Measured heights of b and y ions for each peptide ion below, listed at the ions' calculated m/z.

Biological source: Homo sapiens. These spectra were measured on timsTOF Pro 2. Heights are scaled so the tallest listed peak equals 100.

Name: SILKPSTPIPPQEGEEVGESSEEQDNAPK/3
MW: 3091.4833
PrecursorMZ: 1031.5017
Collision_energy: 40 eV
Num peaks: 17
442.302 74 b4
517.816 86 b10++
672.331 65 y6
694.893 100 b13++
695.310 49 y13++
727.435 74 b7
801.374 76 y7
852.446 84 b16++
901.980 83 b17++
930.416 23 y8
937.572 59 b9
995.012 23 b19++
1017.448 22 y9
1034.625 34 b10
1038.528 30 b20++
1078.467 75 y20++
1104.480 82 y10

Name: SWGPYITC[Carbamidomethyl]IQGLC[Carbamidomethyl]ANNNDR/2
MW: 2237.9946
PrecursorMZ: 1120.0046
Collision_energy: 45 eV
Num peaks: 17
404.189 72 y3
428.193 62 b4
591.256 18 b5
632.275 72 y5
703.312 100 y6
704.340 99 b6
805.388 56 b7
863.342 87 y7
965.419 33 b8
1033.448 70 y9
1078.503 55 b9
1161.507 54 y10
1206.561 40 b10
1434.621 40 y12
1535.669 37 y13
1536.697 38 b13
1607.734 20 b14

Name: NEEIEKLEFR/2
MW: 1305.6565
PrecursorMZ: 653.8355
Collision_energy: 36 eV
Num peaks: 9
322.187 35 y2
373.135 44 b3
451.230 66 y3
486.219 40 b4
564.314 100 y4
692.409 40 y5
821.452 51 y6
934.536 50 y7
1063.578 15 y8

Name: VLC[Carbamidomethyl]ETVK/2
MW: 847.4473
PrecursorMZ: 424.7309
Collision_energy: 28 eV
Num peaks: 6
213.160 91 b2
347.229 93 y3
476.271 76 y4
502.233 58 b4
636.302 100 y5
749.386 70 y6

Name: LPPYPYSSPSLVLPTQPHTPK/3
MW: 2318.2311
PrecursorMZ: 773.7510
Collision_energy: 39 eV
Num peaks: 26
211.144 40 b2
308.197 40 b3
345.213 42 y3
404.719 67 y7++
453.246 50 y8++
471.260 27 b4
509.788 39 y9++
568.313 33 b5
579.325 32 y5
707.383 70 y6
707.906 41 y13++
731.376 39 b6
808.431 30 y7
818.408 22 b7
905.440 14 b8
905.484 100 y8
924.996 51 y17++
1006.528 30 y18++
1018.568 36 y9
1055.054 50 y19++
1089.525 17 b10
1103.581 16 y20++
1117.636 27 y10
1202.609 23 b11
1301.678 14 b12
1414.762 15 b13

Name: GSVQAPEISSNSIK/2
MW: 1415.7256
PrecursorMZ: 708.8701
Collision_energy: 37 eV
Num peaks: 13
244.129 10 b3
372.188 42 b4
443.225 30 b5
461.272 27 y4
548.304 18 y5
635.336 25 y6
669.320 10 b7
748.420 19 y7
782.404 9 b8
869.436 9 b9
974.515 100 y9
1045.552 16 y10
1173.611 14 y11

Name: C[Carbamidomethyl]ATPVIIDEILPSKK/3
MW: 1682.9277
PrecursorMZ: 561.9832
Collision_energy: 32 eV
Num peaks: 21
333.123 52 b3
362.240 28 y3
459.293 100 y4
465.269 68 y8++
521.811 19 y9++
529.244 43 b5
572.377 75 y5
578.353 87 y10++
642.328 76 b6
676.413 58 y12++
685.461 40 y6
726.937 53 y13++
755.412 57 b7
762.456 48 y14++
814.503 27 y7
870.439 26 b8
929.530 49 y8
999.482 35 b9
1042.614 29 y9
1112.566 34 b10
1155.698 29 y10